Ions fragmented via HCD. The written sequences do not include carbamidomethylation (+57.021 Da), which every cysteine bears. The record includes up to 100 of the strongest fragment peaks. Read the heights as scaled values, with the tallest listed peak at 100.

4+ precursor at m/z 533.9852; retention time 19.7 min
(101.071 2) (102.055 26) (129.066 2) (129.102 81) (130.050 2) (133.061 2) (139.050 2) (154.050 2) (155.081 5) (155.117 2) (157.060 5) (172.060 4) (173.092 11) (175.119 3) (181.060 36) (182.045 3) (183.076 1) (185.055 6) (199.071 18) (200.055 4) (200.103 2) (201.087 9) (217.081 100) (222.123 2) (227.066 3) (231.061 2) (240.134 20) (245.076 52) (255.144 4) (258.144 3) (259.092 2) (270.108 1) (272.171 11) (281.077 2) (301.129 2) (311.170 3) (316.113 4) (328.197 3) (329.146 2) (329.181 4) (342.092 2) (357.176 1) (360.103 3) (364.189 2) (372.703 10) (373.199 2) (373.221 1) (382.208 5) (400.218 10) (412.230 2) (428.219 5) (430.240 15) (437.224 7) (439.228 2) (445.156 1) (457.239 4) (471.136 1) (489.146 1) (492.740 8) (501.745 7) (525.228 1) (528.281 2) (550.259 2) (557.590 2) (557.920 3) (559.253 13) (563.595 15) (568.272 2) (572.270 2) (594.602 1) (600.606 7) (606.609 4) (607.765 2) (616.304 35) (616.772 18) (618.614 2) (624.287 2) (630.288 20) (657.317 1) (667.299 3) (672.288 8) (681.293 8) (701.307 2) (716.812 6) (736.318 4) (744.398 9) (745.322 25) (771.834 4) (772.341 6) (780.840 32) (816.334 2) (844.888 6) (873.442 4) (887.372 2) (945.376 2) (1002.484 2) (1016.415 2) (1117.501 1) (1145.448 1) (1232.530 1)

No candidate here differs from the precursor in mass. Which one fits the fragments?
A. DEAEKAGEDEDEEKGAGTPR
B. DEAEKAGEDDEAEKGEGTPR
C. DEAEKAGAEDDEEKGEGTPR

Candidate C: DEAEKAGAEDDEEKGEGTPR. Matched b and y ions: 16 for A, 21 for B and 29 for C.

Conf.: secure
Peak labels: 175.12 (y1 +R) | 272.17 (y2 +P) | 373.22 (y3 +T) | 430.24 (y4 +G) | 616.30 (y6 +GE) | 744.40 (y7 +K) | 372.70 (y7++) | 873.44 (y8 +E) | 437.22 (y8++) | 1002.48 (y9 +E) | 501.75 (y9++) | 1117.50 (y10 +D) | 559.25 (y10++) | 1232.53 (y11 +D) | 616.77 (y11++) | 681.29 (y12++ +E) | 716.81 (y13++ +A) | 745.32 (y14++ +G) | 780.84 (y15++ +A) | 844.89 (y16++ +K) | 563.60 (y16+++) | 606.61 (y17+++ +E) | 630.29 (y18+++ +A) | 245.08 (b2 +DE) | 316.11 (b3 +A) | 445.16 (b4 +E) | 701.31 (b7 +KAG) | 772.34 (b8 +A) | 1016.42 (b10 +ED) | 255.14 (y2-NH3) | 412.23 (y4-H2O) | 364.19 (y7-NH3++) | 428.22 (y8-H2O++) | 492.74 (y9-H2O++) | 550.26 (y10-H2O++) | 607.77 (y11-H2O++) | 672.29 (y12-H2O++) | 736.32 (y14-H2O++) | 771.83 (y15-H2O++) | 227.07 (b2-H2O) | 217.08 (a2) | 101.07 (internal AG-CO) | 129.07 (internal AG) | 173.09 (internal EA-CO) | 183.08 (internal EA-H2O) | 200.10 (internal AGA) | 201.09 (internal EA) | 231.06 (internal DD) | 240.13 (internal EK-H2O) | 258.14 (internal EK) | 259.09 (internal EE) | 311.17 (internal AEK-H2O) | 328.20 (internal KAGA) | 329.15 (internal AGAE) | 329.18 (internal AEK) | 342.09 (internal EDD-H2O) | 360.10 (internal EDD) | 400.22 (internal AEKA) | 489.15 (internal EDDE) | 102.06 (imm E)